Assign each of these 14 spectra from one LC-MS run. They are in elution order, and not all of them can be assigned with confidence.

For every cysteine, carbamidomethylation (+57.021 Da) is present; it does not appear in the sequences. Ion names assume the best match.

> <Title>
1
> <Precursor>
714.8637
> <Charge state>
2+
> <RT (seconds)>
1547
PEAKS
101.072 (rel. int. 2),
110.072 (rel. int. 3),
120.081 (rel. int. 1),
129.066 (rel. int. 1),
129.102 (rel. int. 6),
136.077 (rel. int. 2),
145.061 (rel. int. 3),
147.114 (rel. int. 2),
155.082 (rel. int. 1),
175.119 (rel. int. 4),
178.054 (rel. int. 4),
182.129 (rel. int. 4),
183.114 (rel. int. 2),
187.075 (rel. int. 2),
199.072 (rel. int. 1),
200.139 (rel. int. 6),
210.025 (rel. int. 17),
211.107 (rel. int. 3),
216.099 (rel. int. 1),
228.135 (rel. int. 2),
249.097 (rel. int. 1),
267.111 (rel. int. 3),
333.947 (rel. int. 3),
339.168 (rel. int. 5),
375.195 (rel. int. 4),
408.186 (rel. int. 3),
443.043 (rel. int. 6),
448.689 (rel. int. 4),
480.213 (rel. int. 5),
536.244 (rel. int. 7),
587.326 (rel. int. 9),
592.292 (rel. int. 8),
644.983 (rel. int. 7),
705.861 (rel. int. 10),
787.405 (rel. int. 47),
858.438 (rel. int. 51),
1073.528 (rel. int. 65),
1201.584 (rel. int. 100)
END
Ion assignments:
| m/z | ion |
|---|---|
| 101.07 | a1 |
| 175.12 | y1 |
| 200.14 | a2 |
| 211.11 | b2-NH3 |
| 216.10 | internal-QS |
| 228.14 | b2 |
| 339.17 | b3-NH3 |
| 587.33 | y6 |
| 592.29 | y12-H2O²⁺ |
| 705.86 | precursor-H2O²⁺ |
| 787.41 | y8 |
| 858.44 | y9 |
| 1073.53 | y11 |
| 1201.58 | y12 |
Possible peptides:
1. QVQSQAAEQAAAAR	0.90

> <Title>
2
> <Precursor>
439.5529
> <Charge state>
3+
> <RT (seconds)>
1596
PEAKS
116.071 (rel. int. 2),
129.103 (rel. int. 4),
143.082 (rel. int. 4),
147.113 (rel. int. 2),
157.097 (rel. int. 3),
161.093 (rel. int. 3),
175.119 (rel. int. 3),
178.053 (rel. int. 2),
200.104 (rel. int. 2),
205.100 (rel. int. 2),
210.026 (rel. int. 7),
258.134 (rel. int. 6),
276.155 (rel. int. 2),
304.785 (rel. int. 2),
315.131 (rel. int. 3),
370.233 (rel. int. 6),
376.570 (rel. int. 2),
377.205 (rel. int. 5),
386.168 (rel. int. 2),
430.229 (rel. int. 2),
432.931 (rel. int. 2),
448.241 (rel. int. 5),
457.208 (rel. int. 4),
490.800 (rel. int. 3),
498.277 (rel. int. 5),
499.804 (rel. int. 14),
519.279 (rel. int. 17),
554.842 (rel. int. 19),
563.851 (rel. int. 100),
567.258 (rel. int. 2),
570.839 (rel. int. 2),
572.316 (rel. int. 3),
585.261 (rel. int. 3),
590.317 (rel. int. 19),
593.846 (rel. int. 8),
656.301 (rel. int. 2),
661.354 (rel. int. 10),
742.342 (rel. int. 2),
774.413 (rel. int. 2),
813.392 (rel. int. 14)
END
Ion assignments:
| m/z | ion |
|---|---|
| 129.10 | y1-H2O |
| 147.11 | y1 |
| 200.10 | b2 |
| 276.16 | y2 |
| 315.13 | b3 |
| 377.21 | y3 |
| 386.17 | b4 |
| 430.23 | y4-H2O |
| 448.24 | y4 |
| 457.21 | b5 |
| 519.28 | y5 |
| 567.26 | b7-H2O |
| 585.26 | b7 |
| 590.32 | y6 |
| 656.30 | b8 |
| 661.35 | y7 |
Possible peptides:
1. AQDAAAGAAAAATEK	0.99

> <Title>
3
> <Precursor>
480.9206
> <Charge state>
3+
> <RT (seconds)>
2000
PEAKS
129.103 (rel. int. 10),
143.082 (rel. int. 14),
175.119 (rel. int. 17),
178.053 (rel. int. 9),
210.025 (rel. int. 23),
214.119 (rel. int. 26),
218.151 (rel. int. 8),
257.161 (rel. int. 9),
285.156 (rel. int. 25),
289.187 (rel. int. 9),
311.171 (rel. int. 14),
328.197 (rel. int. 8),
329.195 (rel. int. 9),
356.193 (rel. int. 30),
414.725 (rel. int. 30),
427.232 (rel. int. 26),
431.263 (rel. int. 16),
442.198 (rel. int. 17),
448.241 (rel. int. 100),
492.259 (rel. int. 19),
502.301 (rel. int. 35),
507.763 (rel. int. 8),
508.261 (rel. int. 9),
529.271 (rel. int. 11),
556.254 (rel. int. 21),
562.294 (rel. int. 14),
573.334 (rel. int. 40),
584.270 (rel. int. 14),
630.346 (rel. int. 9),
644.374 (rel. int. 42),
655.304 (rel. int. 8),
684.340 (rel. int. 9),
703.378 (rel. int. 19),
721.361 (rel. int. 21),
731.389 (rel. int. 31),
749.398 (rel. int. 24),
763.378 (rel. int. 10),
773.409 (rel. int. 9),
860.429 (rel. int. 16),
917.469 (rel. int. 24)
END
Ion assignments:
| m/z | ion |
|---|---|
| 129.10 | y1-H2O |
| 143.08 | b2 |
| 214.12 | b3 |
| 218.15 | y2 |
| 257.16 | a4 |
| 285.16 | b4 |
| 289.19 | y3 |
| 311.17 | internal-AAAP |
| 328.20 | a5 |
| 356.19 | b5 |
| 427.23 | b6 |
| 431.26 | y5 |
| 502.30 | y6 |
| 507.76 | y12²⁺ |
| 508.26 | y12²⁺+i |
| 573.33 | y7 |
| 644.37 | y8 |
| 773.41 | y9 |
| 917.47 | y11 |
Possible peptides:
1. AAAAAAPGSEAAAAAAAK	0.99

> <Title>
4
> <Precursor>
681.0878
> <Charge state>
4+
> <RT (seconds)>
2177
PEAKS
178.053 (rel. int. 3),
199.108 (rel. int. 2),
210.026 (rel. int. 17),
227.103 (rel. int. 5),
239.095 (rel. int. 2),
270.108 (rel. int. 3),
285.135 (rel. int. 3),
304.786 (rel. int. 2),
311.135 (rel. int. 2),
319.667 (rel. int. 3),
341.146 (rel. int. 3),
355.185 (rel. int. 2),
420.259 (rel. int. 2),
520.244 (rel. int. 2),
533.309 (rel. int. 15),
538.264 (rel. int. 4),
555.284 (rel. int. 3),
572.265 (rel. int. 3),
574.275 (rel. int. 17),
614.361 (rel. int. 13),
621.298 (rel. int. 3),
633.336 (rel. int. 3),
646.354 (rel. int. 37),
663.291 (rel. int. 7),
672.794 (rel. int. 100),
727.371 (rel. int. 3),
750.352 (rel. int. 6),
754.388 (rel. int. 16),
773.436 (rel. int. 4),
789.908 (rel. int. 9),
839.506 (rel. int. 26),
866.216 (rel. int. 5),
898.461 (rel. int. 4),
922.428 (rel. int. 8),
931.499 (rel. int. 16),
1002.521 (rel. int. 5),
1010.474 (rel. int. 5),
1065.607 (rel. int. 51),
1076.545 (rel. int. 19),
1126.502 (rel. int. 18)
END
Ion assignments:
| m/z | ion |
|---|---|
| 199.11 | internal-EP-CO |
| 227.10 | internal-EP |
| 311.14 | b3-NH3 |
| 420.26 | y7²⁺ |
| 533.31 | y9²⁺ |
| 538.26 | b5-NH3 |
| 555.28 | b5 |
| 614.36 | y5 |
| 646.35 | y11²⁺ |
| 727.37 | b7 |
| 754.39 | y13²⁺ |
| 789.91 | y14²⁺ |
| 839.51 | y7 |
| 1065.61 | y9 |
| 1126.50 | b11-NH3 |
Possible peptides:
1. QQAQVTAAEDTASEPEPEPKPVDRK	0.90

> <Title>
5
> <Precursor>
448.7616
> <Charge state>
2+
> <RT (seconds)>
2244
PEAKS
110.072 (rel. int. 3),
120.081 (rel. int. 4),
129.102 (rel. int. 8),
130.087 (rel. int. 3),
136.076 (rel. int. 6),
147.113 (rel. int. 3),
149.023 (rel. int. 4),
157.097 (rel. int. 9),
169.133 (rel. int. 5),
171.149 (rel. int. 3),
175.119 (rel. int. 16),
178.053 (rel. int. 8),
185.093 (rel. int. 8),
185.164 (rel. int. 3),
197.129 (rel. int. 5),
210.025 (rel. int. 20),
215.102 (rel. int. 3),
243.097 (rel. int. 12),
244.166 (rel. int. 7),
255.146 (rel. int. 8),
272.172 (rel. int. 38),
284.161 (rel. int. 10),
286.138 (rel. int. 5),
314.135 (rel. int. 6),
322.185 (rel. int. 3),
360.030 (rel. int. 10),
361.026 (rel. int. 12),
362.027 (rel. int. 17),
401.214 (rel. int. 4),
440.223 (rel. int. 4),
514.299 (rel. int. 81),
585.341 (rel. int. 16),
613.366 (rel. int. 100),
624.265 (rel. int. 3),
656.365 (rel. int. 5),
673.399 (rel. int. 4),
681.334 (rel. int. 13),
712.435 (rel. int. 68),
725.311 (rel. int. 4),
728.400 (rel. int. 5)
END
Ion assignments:
| m/z | ion |
|---|---|
| 157.10 | a2 |
| 169.13 | internal-PV-CO |
| 175.12 | y1 |
| 185.09 | b2 |
| 197.13 | internal-PV |
| 255.15 | y2-NH3 |
| 272.17 | y2 |
| 284.16 | b3 |
| 401.21 | y3 |
| 514.30 | y4 |
| 613.37 | y5 |
| 712.44 | y6 |
Possible peptides:
1. SPVVIEPR	0.99

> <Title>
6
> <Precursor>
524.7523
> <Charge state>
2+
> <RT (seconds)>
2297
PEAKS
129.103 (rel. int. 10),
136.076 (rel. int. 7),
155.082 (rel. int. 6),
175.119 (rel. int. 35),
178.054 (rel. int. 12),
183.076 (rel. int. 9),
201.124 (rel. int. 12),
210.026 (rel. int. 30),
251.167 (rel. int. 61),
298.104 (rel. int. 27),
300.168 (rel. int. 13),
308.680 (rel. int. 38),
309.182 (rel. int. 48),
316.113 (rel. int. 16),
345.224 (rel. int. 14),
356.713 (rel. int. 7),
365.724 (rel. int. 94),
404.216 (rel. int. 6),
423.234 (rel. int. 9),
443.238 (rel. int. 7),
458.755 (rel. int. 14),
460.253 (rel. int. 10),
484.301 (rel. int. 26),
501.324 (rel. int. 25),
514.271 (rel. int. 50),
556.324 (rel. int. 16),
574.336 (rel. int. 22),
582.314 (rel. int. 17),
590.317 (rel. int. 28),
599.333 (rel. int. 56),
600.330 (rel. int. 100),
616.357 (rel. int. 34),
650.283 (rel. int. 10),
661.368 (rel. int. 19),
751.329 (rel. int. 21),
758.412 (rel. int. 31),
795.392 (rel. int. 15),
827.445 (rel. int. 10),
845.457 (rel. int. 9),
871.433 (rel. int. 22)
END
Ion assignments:
| m/z | ion |
|---|---|
| 129.10 | y1-H2O |
| 201.12 | b2 |
| 404.22 | y4 |
| 650.28 | y6 |
| 751.33 | y7 |
Possible peptides:
1. SLPTMDAEGK	0.90

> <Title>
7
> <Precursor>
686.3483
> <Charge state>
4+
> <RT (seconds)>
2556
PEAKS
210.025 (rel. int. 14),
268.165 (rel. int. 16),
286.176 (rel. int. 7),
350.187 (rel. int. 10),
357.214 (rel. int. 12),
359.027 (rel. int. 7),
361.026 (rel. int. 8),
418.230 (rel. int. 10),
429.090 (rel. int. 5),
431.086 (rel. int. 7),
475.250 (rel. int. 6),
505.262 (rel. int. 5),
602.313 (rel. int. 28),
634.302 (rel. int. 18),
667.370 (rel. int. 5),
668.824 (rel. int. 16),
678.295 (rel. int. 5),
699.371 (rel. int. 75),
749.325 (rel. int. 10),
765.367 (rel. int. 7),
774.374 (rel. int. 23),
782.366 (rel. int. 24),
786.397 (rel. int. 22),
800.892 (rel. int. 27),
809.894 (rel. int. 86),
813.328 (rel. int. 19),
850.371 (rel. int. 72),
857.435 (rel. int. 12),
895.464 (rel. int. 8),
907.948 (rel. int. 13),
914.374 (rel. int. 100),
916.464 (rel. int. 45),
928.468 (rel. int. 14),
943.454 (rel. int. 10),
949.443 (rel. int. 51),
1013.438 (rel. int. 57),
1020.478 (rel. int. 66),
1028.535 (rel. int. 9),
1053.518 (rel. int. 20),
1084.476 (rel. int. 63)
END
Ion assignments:
| m/z | ion |
|---|---|
| 268.17 | internal-APV |
| 350.19 | y7²⁺ |
| 418.23 | y4 |
| 505.26 | y5 |
| 602.31 | y6 |
| 668.82 | b12²⁺ |
| 699.37 | y7 |
| 765.37 | b14-H2O²⁺ |
| 774.37 | b14²⁺ |
| 786.40 | y8 |
| 800.89 | b15-H2O²⁺ |
| 809.89 | b15²⁺ |
| 857.44 | y9 |
| 907.95 | b17²⁺ |
| 928.47 | y10 |
| 1053.52 | b10-H2O |
Possible peptides:
1. EASKVLEEQGHQPNAPVAASPPSPSSK	0.90

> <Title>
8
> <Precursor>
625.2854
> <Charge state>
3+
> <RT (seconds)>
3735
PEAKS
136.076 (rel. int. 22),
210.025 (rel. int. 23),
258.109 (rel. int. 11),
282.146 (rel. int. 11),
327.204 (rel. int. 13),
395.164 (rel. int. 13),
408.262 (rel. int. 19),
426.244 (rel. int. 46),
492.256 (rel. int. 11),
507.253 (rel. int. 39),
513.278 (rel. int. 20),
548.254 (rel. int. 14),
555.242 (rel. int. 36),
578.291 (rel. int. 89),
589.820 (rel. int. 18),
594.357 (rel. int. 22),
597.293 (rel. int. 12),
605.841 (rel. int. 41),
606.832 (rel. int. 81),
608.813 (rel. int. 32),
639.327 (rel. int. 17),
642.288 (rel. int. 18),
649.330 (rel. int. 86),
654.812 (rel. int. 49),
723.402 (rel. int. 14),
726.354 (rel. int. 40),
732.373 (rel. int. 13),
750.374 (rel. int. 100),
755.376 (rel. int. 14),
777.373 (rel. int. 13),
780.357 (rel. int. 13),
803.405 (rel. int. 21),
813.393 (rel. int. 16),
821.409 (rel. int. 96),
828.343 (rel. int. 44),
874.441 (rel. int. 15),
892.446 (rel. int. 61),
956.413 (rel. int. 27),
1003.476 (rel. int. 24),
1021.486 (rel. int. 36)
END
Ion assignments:
| m/z | ion |
|---|---|
| 136.08 | immonium Y |
| 282.15 | b3-H2O |
| 395.16 | y3-NH3 |
| 642.29 | y5 |
| 755.38 | b8 |
| 828.34 | y7 |
| 956.41 | y9 |
Possible peptides:
1. EVAAPVMGYGAGETEQQH	0.60
Another precursor seems to contribute: QVVVPAEQEAATAASTSGR, 3+, precursor 624.65. Ions: b3 327.20, y5 507.25, y6 578.29, b6 594.36, y7 649.33, b7 723.40, y8 750.37, y9 821.41, y10 892.45, y11 1021.49

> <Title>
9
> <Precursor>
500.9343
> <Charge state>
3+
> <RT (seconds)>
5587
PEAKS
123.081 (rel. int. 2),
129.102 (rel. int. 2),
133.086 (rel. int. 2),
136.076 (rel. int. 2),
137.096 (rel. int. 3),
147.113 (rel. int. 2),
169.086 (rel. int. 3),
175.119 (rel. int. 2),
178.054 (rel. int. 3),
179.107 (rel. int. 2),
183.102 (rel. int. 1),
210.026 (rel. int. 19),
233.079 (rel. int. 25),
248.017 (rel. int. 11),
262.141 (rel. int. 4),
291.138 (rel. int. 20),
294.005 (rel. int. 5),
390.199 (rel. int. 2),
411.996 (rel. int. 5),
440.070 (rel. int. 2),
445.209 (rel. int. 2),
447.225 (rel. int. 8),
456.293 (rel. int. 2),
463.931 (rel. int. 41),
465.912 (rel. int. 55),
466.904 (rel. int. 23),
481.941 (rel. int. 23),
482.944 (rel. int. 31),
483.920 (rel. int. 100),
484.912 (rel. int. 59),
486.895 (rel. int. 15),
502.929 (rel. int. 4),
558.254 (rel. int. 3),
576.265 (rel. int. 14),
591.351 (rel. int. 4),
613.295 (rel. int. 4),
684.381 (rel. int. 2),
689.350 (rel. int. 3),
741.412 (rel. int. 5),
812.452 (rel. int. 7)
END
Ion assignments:
| m/z | ion |
|---|---|
| 129.10 | y1-H2O |
| 147.11 | y1 |
| 262.14 | y2 |
| 390.20 | y4 |
| 445.21 | y9²⁺ |
| 447.23 | y5 |
| 558.25 | y6-H2O |
| 576.27 | y6 |
| 689.35 | y7 |
| 741.41 | b7 |
| 812.45 | b8 |
Possible peptides:
1. KVGDVLEAIEGGADK	0.90

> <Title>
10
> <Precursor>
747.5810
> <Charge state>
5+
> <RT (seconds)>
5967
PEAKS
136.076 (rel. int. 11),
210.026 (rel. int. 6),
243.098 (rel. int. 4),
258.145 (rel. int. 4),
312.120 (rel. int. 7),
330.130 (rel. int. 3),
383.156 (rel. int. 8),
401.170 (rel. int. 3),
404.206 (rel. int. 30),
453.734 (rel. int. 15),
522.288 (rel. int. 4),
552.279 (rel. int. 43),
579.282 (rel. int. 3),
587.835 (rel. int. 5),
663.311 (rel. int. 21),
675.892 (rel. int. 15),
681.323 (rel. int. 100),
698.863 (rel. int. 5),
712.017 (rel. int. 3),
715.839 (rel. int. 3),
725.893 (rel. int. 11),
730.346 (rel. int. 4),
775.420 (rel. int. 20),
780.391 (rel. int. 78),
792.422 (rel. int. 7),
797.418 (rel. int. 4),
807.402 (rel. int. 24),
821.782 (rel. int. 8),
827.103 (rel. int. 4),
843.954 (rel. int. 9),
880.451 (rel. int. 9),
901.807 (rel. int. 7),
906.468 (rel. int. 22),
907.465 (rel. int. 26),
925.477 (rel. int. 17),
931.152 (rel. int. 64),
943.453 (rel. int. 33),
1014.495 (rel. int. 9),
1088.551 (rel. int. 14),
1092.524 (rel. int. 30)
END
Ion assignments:
| m/z | ion |
|---|---|
| 136.08 | immonium Y |
| 243.10 | b2 |
| 258.15 | y2-NH3 |
| 312.12 | b3-H2O |
| 330.13 | b3 |
| 383.16 | b4-H2O |
| 401.17 | b4 |
| 522.29 | b10-H2O²⁺ |
| 552.28 | y5 |
| 587.84 | b11²⁺ |
| 663.31 | y6-H2O |
| 681.32 | y6 |
| 715.84 | y14-NH3²⁺ |
| 725.89 | b13²⁺ |
| 775.42 | b14²⁺ |
| 780.39 | y7 |
| 843.95 | b15²⁺ |
| 907.47 | b25³⁺ |
| 931.15 | b26³⁺ |
| 943.45 | y8 |
| 1014.50 | y9 |
Possible peptides:
1. (+42.01)-AESAGKPLKHLEFVHTYAHKFASGAAYVEGGYQK	0.90

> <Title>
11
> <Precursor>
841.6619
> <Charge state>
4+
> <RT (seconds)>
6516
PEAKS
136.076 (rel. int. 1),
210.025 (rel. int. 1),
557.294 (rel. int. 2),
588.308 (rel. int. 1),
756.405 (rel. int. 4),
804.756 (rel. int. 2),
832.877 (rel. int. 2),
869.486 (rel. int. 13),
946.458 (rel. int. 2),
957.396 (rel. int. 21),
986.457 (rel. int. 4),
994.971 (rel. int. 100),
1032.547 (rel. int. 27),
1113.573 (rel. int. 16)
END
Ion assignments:
| m/z | ion |
|---|---|
| 136.08 | immonium Y |
| 557.29 | b10²⁺ |
| 588.31 | y5 |
| 756.41 | b7 |
| 869.49 | b8 |
| 946.46 | y16²⁺ |
| 986.46 | y17-NH3²⁺ |
| 994.97 | y17²⁺ |
| 1032.55 | y9 |
| 1113.57 | b10 |
Possible peptides:
1. YGVTVHVLPM(+15.99)YVPSQEERDDPALYAENVR	0.90

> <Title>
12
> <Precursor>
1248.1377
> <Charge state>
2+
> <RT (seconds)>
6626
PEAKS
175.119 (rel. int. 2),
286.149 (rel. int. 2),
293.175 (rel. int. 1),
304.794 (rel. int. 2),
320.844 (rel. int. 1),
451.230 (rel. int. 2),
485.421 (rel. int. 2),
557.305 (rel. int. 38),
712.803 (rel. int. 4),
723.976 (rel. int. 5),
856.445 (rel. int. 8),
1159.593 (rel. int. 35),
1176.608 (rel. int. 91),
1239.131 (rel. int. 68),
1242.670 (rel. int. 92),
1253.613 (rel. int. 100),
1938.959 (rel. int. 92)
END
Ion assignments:
| m/z | ion |
|---|---|
| 175.12 | y1 |
| 286.15 | b2 |
| 557.31 | y5 |
| 856.45 | y8 |
| 1239.13 | precursor-H2O²⁺ |
| 1242.67 | y12 |
| 1253.61 | b13 |
| 1938.96 | b20 |
Possible peptides:
1. (+42.01)-SRPTGPSSVGVADLSSVGIEPGVER	0.60

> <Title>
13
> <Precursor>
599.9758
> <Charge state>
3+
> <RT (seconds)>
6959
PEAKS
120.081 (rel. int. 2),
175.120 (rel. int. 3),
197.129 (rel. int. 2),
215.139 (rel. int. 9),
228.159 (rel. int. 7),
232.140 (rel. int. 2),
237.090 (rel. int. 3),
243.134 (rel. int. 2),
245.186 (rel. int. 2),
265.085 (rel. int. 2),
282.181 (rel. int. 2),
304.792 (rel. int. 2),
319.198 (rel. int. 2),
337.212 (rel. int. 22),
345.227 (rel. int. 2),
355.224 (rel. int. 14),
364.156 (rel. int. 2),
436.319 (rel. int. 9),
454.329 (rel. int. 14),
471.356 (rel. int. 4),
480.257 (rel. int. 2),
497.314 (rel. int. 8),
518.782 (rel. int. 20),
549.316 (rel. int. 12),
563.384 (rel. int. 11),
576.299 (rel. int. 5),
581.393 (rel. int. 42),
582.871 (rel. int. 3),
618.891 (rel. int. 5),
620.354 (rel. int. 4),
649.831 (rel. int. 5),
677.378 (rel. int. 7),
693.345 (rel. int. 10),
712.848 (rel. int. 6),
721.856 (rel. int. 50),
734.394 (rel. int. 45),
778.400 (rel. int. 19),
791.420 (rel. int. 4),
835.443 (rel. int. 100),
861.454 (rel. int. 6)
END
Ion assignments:
| m/z | ion |
|---|---|
| 120.08 | immonium F |
| 175.12 | y1 |
| 215.14 | a2 |
| 243.13 | b2 |
| 480.26 | y4 |
| 518.78 | y9²⁺ |
| 576.30 | y10²⁺ |
| 649.83 | y11²⁺ |
| 693.35 | y12²⁺ |
| 712.85 | y13-H2O²⁺ |
| 721.86 | y13²⁺ |
| 778.40 | y14²⁺ |
| 861.45 | y7-NH3 |
Possible peptides:
1. ELLGSFDASLREYAAR	0.99

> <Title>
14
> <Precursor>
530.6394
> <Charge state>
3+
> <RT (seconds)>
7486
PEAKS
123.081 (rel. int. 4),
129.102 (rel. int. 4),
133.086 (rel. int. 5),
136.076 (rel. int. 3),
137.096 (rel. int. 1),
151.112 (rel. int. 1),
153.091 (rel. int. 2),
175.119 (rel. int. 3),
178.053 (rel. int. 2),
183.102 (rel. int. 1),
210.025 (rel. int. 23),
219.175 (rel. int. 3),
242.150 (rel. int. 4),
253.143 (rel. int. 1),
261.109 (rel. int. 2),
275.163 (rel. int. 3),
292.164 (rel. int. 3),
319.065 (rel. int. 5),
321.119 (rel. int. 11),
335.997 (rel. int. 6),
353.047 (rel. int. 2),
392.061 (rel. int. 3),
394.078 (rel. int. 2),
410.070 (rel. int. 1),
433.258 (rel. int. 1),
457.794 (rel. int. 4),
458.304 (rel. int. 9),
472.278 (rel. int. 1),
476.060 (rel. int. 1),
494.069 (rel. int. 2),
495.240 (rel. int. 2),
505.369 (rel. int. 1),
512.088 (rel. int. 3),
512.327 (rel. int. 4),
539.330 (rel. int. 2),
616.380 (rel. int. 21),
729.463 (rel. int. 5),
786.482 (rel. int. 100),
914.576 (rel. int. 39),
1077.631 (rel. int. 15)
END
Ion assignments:
| m/z | ion |
|---|---|
| 136.08 | immonium Y |
| 175.12 | y1 |
| 242.15 | internal-GAL |
| 292.16 | internal-YK |
| 457.79 | y9²⁺ |
| 458.30 | y4 |
| 512.33 | y5-NH3 |
| 539.33 | y10²⁺ |
| 616.38 | y6 |
| 729.46 | y7 |
| 786.48 | y8 |
| 914.58 | y9 |
| 1077.63 | y10 |
Possible peptides:
1. DGVGALYKGLSAGLLR	0.90

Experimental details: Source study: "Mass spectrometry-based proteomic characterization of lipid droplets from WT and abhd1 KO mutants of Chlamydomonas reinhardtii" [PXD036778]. The sample was obtained from Chlamydomonas reinhardtii. Sample conditions: material: isolated lipid droplets; treatment: nitrogen starvation; genotype: abhd1-2 knockout. Digestion protease: trypsin. Spectra were acquired on Q Exactive HF.